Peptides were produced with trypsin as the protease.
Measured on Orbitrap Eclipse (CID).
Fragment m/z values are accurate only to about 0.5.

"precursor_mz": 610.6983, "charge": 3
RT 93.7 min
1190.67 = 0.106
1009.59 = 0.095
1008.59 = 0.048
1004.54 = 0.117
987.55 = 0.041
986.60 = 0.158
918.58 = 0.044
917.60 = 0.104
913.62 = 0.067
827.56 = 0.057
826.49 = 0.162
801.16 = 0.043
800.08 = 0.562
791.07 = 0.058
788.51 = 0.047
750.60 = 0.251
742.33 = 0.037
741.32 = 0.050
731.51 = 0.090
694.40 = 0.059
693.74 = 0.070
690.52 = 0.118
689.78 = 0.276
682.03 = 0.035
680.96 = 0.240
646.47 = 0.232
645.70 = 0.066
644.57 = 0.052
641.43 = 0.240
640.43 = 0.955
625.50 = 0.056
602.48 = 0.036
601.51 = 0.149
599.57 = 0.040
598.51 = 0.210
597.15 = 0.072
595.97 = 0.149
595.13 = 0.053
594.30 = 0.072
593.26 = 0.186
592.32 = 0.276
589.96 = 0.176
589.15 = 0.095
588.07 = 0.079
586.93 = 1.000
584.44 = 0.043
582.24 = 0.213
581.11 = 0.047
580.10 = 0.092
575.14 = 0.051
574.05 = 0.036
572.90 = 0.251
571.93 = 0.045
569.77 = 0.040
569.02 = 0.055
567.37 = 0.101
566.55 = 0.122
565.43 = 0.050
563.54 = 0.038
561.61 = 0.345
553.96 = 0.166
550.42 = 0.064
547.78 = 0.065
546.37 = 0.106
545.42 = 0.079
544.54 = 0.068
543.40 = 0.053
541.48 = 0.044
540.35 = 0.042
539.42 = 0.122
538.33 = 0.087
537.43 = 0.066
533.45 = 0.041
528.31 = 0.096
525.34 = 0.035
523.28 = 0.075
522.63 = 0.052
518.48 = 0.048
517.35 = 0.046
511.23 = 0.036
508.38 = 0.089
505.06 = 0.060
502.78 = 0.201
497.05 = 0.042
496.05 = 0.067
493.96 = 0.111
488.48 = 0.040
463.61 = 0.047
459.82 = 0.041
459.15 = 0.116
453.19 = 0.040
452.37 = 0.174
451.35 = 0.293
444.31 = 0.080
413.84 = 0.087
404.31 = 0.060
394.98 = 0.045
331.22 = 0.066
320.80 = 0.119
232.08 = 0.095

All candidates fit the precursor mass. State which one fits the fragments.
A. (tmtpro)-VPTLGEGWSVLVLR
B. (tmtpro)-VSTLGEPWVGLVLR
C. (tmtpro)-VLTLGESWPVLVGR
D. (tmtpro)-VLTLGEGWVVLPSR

Final answer: C, (tmtpro)-VLTLGESWPVLVGR.

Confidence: high
Annotated peaks: 232.08 [y2]; 320.80 [y6(2+)]; 331.22 [y3]; 404.31 [b1]; 413.84 [y7(2+)]; 444.31 [y4]; 493.96 [b7-18(2+)]; 502.78 [b7(2+)]; 517.35 [b2]; 543.40 [y5]; 550.42 [y10(2+)]; 586.93 [b8-18(2+)]; 595.97 [b8(2+)]; 640.43 [y6]; 641.43 [y6 iso1]; 731.51 [b4]; 750.60 [b11(2+)]; 788.51 [b5]; 800.08 [b12(2+)]; 826.49 [y7]; 827.56 [y7 iso1]; 913.62 [y8]; 917.60 [b6]; 918.58 [b6 iso1]; 986.60 [b7-18]; 987.55 [b7-18 iso1]; 1004.54 [b7]; 1190.67 [b8]